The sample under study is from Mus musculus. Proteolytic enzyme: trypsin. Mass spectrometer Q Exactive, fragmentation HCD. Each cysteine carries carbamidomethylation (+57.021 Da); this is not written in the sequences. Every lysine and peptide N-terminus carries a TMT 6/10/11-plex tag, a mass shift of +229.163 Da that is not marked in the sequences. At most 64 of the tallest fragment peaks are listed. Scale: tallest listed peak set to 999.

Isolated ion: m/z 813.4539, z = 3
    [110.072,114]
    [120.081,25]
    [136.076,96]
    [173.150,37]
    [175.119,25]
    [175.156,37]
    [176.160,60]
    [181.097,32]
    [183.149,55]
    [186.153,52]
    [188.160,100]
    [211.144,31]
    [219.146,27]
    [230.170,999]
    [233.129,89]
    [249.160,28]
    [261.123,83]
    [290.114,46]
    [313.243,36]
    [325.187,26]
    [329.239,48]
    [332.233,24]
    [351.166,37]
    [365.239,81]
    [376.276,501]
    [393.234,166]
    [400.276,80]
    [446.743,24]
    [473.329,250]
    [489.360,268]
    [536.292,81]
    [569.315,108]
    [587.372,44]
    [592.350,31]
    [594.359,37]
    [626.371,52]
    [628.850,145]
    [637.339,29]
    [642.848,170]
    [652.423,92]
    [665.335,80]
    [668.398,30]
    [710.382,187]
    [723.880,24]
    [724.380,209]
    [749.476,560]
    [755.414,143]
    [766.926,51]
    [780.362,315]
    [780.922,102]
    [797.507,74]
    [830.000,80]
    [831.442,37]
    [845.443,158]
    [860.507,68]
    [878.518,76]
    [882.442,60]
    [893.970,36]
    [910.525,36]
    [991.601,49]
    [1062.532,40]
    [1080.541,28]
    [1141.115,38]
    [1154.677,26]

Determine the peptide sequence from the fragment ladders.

The 3+ precursor at m/z 813.4539 corresponds to a neutral mass of 2437.340 Da.

The y series goes from the C-terminus, and its starting value is water plus a proton (19.018):
y1 376.276: +357.258 = K(+229.16)
y2 489.360: +113.084 = L/I
y3 652.423: +163.063 = Y
y4 749.476: +97.053 = P
y5 878.518: +129.042 = E
y6 991.601: +113.083 = L/I
What is left from the last y ion to MH+: 1446.75 = an unread stretch

Beginning at a proton (1.007), read the b ions from the N-terminus:
b1 393.234: +392.227 = Y with the terminal +229.16
b2 536.292: +143.058 = E(+14.02)
b3 665.335: +129.043 = E
b4 780.362: +115.027 = D

The complement of y 991.601 lies 667.39 from b 780.362: an unread stretch

Together the steps give YE[Methyl]ED[gap 667.39]LEPYLK, with each open stretch written as its mass. L = Leu or Ile.

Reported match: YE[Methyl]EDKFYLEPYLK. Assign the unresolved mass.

667.39: K[TMT6plex]FY, 667.390 by calculation
Whole peptide: calculated 2437.339 Da, measured 2437.340.

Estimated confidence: 0.90
Labelled peaks:
376.276: y1
489.360: y2
652.423: y3
749.476: y4
878.518: y5
991.601: y6
830.000: y9^2+
393.234: b1
536.292: b2
665.335: b3
780.362: b4
569.315: b5^2+
642.848: b6^2+
724.380: b7^2+
780.922: b8^2+
845.443: b9^2+
893.970: b10^2+
860.507: y5-18
365.239: a1
637.339: a3
233.129: internal-PY-28
261.123: internal-PY
668.398: internal-KFY
120.081: immonium F
136.076: immonium Y
230.170: intact tag